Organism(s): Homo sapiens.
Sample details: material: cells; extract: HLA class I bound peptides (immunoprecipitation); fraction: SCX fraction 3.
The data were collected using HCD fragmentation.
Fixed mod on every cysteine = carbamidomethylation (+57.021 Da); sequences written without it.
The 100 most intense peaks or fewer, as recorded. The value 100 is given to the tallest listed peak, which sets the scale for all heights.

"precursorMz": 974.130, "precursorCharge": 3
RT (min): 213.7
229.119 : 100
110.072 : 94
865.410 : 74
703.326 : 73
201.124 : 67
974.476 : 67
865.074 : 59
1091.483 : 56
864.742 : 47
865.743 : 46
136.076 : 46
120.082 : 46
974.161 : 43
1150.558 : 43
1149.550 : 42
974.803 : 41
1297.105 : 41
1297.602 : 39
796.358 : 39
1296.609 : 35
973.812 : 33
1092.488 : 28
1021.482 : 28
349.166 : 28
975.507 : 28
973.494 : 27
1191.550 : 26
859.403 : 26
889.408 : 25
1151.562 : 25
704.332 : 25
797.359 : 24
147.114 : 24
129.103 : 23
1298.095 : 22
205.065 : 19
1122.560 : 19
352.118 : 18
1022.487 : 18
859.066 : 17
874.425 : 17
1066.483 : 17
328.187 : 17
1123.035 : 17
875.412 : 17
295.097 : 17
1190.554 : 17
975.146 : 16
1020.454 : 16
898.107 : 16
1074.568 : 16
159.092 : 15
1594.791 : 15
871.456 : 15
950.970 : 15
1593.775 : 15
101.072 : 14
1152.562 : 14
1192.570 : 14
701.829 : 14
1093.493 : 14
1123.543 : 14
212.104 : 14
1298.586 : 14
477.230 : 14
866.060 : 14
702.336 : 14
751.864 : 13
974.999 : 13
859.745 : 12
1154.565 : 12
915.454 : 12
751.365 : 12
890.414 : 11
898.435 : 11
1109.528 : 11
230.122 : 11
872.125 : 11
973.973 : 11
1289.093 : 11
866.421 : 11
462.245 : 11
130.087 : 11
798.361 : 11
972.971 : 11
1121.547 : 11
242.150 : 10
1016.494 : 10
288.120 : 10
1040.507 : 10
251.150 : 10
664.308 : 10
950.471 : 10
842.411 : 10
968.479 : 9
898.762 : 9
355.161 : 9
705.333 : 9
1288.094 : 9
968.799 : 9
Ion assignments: 101.072 [imm Q], 110.072 [imm H], 129.103 [y(1)-H2O], 130.087 [y(1)-NH3], 136.076 [imm Y], 147.114 [y(1)], 159.092 [imm W], 201.124 [a(2)], 212.104 [int(PN)], 229.119 [b(2)], 230.122 [b(2) isotope], 251.150 [int(HL)], 328.187 [b(3)], 349.166 [y(3)], 355.161 [int(PEQ)], 462.245 [int(PNHL)], 477.230 [y(4)], 664.308 [y(11)++], 703.326 [y(6)], 704.332 [y(6) isotope], 705.333 [y(6) 2nd isotope], 865.074 [y(21)+++], 865.410 [y(21)+++ isotope], 865.743 [y(21)+++ 2nd isotope], 889.408 [y(7)], 890.414 [y(7) isotope], 915.454 [b(15)++], 950.970 [b(16)++], 1016.494 [b(17)++], 1020.454 [y(8)], 1066.483 [y(17)++], 1091.483 [y(9)], 1092.488 [y(9) isotope], 1093.493 [y(9) 2nd isotope], 1109.528 [b(18)++], 1123.035 [y(18)++], 1123.543 [y(18)++ isotope], 1149.550 [b(19)-NH3++], 1190.554 [y(10)], 1191.550 [y(19)++], 1288.094 [y(21)-H2O++], 1593.775 [b(13)], 1594.791 [b(13) isotope]
Best hit: DLVPNHLSYYLYN(+0.98)HVAMWPEQSDK (0.99)
Mods: deamidation on N13; From protein: Leucine--tRNA ligase, cytoplasmic (LARS1, Q9P2J5); Observed mass: 2919.368 Da; Residues the ladder does not order: D1-L2, P4-N5, S8-N13, P19-E20, S22-D23